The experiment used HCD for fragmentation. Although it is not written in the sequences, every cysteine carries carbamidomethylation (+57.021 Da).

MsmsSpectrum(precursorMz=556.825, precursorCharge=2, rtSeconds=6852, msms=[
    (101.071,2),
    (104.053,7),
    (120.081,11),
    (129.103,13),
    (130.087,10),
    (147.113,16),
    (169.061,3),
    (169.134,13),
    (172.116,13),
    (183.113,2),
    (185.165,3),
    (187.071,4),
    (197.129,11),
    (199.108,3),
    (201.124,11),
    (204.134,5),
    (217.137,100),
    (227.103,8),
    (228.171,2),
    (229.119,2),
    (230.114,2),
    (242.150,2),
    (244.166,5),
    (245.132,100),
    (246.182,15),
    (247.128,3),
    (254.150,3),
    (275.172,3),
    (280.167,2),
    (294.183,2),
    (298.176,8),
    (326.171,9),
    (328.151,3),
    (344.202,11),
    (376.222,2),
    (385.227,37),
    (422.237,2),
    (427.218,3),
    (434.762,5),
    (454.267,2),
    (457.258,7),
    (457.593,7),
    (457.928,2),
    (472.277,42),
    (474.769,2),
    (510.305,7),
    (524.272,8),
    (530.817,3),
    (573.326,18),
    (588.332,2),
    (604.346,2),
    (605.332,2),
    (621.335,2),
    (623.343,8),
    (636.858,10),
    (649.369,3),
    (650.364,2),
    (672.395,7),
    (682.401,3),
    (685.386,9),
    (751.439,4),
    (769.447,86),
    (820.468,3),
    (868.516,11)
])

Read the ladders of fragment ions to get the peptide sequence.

The precursor sits at m/z 556.825 with charge 2+, so the neutral mass is 1111.635 Da.

y ladder as read from the C-terminus, with water plus a proton (19.018) as the base:
y1 147.113: +128.095 = K
y2 246.182: +99.069 = V
y4 472.277: +226.095 = a gap that fits E + P (order open)
y5 573.326: +101.049 = T
y6 672.395: +99.069 = V
y7 769.447: +97.052 = P
y8 868.516: +99.069 = V
Step from the last y ion to MH+: 244.13 = a gap that fits F + P, or L/I + M (order open)

b series, read from the N-terminus, beginning at a proton (1.007):
b2 245.132: +244.125 = a gap that fits F + P, or L/I + M (order open)
b3 344.202: +99.070 = V

Putting the steps together: [gap 244.125]VPVT[gap 226.095]VK. This is not a full sequence.

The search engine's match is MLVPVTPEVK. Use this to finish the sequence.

- ML: calculated 244.125, observed 244.125
- PE: calculated 226.095, observed 226.095
Calculated mass 1111.631 Da; observed 1111.635 Da.

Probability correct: 0.99
Explained peaks:
| m/z | ion |
|---|---|
| 104.05 | immonium M |
| 129.10 | y1-H2O |
| 130.09 | y1-NH3 |
| 147.11 | y1 |
| 169.13 | int VP-CO |
| 183.11 | int VT-H2O |
| 197.13 | int VP |
| 199.11 | int TP |
| 201.12 | int VT |
| 217.14 | a2 |
| 227.10 | int PE |
| 228.17 | y2-H2O |
| 229.12 | int EV |
| 245.13 | b2 |
| 246.18 | y2 |
| 280.17 | int PVT-H2O |
| 298.18 | int PVT |
| 326.17 | int PEV |
| 328.15 | int TPE |
| 344.20 | b3 |
| 376.22 | y7-H2O 2+ |
| 385.23 | y7 2+ |
| 427.22 | int VTPE |
| 434.76 | y8 2+ |
| 454.27 | y4-H2O |
| 472.28 | y4 |
| 524.27 | int PVTPE |
| 573.33 | y5 |
| 623.34 | int PVTPEV |
| 672.40 | y6 |
| 751.44 | y7-H2O |
| 769.45 | y7 |
| 868.52 | y8 |